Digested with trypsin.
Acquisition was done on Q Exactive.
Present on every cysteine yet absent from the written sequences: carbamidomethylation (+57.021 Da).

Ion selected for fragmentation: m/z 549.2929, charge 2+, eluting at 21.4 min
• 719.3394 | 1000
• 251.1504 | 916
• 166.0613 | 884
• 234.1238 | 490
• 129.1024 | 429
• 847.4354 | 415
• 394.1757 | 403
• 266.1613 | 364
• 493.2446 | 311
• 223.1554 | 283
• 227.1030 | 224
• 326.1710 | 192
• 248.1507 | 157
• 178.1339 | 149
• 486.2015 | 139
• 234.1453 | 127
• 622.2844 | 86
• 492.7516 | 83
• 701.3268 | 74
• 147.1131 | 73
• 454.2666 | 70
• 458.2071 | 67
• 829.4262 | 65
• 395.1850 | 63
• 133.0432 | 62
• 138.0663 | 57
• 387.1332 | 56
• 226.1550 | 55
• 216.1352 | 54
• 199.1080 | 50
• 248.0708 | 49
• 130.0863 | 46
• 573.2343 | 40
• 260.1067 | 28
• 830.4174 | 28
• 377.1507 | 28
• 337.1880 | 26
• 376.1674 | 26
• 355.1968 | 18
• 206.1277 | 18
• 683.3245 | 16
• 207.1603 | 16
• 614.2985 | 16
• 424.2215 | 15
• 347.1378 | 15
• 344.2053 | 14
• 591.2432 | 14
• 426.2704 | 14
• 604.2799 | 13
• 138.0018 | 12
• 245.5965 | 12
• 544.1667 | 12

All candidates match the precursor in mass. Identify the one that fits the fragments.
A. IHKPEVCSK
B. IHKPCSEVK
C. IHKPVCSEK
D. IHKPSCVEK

Choice A (IHKPEVCSK). How many b and y ions does each candidate match? 10 for A, 7 for B, 7 for C and 7 for D.

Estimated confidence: 99%
Matched peaks:
y_1-18 129.10
y_1-17 130.09
Imm-C(cam) 133.04
y_1 147.11
PE-28 internal 199.11
y_2-18 216.14
a_2 223.16
KP internal 226.16
PE internal 227.10
y_2 234.15
CS internal 248.07
b_2 251.15
VC internal 260.11
HK internal 266.16
PEV internal 326.17
KPE-18 internal 337.19
VCS internal 347.14
KPE internal 355.20
y_3-18 376.17
y_3-17 377.15
y_3 394.18
y_7(2+) 424.22
KPEV internal 454.27
PEVC internal 486.20
y_8(2+) 492.75
y_4 493.24
PEVCS internal 573.23
y_5-18 604.28
y_5 622.28
y_6-18 701.33
y_6 719.34
y_7-18 829.43
y_7 847.44